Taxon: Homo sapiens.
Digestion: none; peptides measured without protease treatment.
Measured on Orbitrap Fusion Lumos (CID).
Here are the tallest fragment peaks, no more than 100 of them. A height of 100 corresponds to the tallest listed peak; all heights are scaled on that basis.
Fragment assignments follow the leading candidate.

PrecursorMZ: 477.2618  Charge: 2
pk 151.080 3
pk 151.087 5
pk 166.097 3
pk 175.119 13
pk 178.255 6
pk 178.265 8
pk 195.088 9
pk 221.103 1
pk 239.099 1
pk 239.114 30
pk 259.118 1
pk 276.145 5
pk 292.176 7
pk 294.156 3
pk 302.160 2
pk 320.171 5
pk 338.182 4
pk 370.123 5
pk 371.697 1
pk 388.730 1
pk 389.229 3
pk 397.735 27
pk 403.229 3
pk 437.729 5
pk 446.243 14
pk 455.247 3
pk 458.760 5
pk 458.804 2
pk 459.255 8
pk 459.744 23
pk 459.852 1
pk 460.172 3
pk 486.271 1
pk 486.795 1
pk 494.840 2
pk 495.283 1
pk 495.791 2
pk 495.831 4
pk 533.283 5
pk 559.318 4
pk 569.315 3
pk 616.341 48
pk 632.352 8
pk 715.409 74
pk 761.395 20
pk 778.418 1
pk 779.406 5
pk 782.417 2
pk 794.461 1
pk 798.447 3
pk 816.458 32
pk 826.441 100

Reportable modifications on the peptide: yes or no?
No modifications to list.

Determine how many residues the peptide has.
It contains 9 residues.

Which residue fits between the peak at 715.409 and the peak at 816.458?
Measured gap 101.049 versus residue mass 101.048: a match to threonine (T).

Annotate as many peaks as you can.
y1 +R 175.12
y3 +VE 403.23
y5 +GV 559.32
y6 +G 616.34
y7 +V 715.41
y8 +T 816.46
b2 +HT 239.11
b3 +V 338.18
b8 779.41
y8-H2O 798.45
b2-H2O 221.10
b3-H2O 320.17
b6-H2O 533.28
b7-H2O 632.35
b8-H2O 761.40

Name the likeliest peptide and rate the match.
HTVGGVVER
Certainty: firm, 99%
Could also be: nothing close

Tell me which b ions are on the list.
b2, b3 and b8.

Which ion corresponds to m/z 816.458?
m/z 816.458 is assigned as y8, that is, the last 8 residues (TVGGVVER), charge 1+.

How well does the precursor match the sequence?
Against the calculated m/z of 477.2618, the error is 0.0 ppm.